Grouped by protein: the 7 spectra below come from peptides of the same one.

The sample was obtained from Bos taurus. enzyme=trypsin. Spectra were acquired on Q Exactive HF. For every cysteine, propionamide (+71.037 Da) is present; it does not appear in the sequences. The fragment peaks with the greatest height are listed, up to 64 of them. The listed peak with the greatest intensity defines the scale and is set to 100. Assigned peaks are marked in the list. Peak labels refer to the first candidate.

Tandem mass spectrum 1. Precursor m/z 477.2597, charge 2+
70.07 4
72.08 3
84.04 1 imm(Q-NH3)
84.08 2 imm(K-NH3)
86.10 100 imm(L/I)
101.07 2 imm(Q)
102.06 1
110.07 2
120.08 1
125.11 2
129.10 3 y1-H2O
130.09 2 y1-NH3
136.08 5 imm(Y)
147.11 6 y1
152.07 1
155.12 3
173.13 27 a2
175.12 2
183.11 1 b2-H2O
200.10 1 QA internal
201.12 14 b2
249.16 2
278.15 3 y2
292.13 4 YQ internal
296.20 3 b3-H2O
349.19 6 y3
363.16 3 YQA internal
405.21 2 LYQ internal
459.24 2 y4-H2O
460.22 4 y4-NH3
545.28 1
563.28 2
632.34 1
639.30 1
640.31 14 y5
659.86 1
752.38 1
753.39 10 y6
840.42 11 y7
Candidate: LSLYQAMK
Conf.: near certain

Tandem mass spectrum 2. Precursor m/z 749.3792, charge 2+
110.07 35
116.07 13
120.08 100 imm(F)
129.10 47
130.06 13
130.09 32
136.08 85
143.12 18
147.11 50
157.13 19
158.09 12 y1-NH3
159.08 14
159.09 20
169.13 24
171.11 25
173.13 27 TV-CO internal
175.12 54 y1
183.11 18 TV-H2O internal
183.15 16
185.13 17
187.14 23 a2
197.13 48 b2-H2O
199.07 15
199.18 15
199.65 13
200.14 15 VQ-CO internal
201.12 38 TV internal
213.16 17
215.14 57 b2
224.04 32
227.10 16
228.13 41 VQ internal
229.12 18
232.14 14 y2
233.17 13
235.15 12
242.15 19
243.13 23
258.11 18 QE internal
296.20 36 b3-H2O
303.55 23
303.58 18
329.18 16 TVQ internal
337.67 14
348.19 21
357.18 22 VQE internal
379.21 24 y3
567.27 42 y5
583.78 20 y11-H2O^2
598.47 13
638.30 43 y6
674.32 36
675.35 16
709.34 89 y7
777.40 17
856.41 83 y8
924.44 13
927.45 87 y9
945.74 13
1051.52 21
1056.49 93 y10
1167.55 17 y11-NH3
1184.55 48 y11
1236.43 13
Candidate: LTVQEAFAAGMFGR
Conf.: near certain

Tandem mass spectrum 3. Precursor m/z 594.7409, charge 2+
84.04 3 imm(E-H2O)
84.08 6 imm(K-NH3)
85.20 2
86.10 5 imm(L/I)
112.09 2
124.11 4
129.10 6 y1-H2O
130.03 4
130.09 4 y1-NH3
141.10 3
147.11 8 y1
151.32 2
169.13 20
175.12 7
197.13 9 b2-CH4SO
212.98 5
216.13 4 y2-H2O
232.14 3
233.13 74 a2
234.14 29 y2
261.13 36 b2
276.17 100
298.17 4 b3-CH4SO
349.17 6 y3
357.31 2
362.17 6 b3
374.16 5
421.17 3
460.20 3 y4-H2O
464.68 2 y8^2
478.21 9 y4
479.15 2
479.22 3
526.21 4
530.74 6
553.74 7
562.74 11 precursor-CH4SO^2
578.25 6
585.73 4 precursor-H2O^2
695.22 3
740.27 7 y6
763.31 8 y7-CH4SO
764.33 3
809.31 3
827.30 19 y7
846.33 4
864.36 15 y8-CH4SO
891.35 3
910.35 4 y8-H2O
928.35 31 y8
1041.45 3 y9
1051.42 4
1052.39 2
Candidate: M[Oxidation]LTSM[Oxidation]DEDSK
Conf.: near certain

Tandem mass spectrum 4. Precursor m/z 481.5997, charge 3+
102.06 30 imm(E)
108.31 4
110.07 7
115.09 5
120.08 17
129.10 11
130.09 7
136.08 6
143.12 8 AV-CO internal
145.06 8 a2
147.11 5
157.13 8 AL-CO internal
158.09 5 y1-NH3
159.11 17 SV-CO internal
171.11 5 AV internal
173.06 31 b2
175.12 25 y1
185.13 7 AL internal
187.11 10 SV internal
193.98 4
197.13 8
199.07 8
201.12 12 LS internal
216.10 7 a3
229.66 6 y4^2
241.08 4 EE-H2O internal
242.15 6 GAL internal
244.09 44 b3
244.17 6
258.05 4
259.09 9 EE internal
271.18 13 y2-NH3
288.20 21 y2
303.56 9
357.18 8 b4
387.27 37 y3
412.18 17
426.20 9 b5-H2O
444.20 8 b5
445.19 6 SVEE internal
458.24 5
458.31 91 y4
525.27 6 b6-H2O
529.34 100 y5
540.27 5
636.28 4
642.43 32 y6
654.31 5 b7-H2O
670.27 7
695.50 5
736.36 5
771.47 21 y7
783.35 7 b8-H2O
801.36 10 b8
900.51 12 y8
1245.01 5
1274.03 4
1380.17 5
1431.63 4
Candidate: DGALSVEELAAVLR
Conf.: near certain

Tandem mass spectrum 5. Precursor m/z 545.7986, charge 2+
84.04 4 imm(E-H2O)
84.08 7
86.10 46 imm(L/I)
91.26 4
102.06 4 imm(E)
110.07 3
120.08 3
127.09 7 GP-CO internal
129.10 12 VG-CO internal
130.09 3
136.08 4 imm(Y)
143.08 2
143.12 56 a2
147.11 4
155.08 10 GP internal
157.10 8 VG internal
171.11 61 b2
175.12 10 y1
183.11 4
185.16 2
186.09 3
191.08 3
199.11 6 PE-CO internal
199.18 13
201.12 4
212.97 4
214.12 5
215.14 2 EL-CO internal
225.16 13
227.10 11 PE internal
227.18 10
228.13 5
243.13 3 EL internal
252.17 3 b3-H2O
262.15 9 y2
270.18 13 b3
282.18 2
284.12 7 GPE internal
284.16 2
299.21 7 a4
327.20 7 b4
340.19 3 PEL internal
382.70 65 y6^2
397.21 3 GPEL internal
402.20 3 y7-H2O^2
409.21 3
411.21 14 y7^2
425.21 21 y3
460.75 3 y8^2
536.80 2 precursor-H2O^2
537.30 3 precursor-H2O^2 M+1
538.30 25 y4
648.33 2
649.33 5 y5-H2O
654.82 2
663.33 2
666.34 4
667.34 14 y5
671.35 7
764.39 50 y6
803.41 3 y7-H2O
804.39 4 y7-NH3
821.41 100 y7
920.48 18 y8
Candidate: GLVGPELYSR
Conf.: near certain

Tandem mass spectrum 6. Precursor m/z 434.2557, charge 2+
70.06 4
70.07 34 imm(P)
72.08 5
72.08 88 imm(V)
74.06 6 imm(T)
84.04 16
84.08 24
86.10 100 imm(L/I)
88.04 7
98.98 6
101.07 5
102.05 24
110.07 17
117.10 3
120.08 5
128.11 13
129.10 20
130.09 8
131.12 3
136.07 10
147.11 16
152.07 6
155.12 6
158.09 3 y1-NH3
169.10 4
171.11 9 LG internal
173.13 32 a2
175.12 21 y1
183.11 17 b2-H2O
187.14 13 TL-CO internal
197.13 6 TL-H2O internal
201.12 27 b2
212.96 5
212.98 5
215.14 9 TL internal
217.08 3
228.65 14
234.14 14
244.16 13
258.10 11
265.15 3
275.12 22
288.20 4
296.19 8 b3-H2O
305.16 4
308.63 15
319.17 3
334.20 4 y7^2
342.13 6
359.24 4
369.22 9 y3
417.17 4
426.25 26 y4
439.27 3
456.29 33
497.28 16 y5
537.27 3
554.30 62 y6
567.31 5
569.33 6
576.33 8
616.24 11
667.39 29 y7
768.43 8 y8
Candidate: VTLGAGPPR
Conf.: near certain

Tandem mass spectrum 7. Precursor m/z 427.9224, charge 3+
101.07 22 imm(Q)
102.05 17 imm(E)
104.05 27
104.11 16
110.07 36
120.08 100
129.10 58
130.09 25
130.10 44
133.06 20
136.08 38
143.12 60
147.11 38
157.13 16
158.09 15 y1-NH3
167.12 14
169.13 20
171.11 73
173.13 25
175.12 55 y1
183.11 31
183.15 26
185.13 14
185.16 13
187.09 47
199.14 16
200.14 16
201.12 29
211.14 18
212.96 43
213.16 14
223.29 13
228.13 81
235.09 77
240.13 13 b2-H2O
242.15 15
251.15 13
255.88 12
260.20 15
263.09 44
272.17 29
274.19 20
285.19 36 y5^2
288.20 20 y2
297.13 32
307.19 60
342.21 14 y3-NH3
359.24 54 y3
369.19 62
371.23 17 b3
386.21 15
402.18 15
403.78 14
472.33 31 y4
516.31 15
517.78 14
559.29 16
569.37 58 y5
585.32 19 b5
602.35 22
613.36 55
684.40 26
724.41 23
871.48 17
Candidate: KELVDQPLALR
Conf.: near certain

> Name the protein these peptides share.
Epiplakin 1 (EPPK1, A0A3Q1LMV9).